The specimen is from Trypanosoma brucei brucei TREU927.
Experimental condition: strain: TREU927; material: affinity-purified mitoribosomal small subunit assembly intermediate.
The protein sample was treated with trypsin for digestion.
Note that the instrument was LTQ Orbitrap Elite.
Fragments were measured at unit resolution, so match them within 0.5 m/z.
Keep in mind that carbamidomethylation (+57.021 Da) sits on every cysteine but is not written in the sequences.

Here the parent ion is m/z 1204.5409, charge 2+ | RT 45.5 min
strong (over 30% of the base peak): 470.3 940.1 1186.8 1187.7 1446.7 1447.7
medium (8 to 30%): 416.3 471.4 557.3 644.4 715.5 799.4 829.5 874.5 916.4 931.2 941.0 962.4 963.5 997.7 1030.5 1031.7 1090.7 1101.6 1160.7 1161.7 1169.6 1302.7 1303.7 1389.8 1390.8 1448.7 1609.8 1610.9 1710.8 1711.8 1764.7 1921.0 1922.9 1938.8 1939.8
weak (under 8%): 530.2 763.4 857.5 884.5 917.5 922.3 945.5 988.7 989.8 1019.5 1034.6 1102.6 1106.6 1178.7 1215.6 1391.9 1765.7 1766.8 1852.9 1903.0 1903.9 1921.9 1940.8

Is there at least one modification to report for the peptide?
No, nothing to report.

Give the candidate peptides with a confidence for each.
{"DLWDPATYGSSNANSNASSPPTR": "almost certain"}

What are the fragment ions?
y4: 470.3
y4 M+1: 471.4
b4: 530.2
y5: 557.3
y6: 644.4
y7: 715.5
b7: 799.4
y8: 829.5
y9: 916.4
y9 M+1: 917.5
y19-H2O²⁺: 931.2
y19²⁺: 940.1
b8-NH3: 945.5
b8: 962.4
b8 M+1: 963.5
y20²⁺: 997.7
b9: 1019.5
y10: 1030.5
y21²⁺: 1090.7
y11: 1101.6
y11 M+1: 1102.6
b10: 1106.6
y12: 1215.6
y13: 1302.7
y13 M+1: 1303.7
y14: 1389.8
y14 M+1: 1390.8
y15: 1446.7
y15 M+1: 1447.7
y16: 1609.8
y16 M+1: 1610.9
y17: 1710.8
y17 M+1: 1711.8
b17: 1764.7
b17 M+1: 1765.7
b19: 1938.8
b19 M+1: 1939.8

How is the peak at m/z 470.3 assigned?
The signal at m/z 470.3 is annotated y4: the last 4 residues (PPTR), charge 1+.

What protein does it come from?
Large ribosomal subunit protein mL46 (Tb07.26A24.460, Q57X87), residues 141 to 163.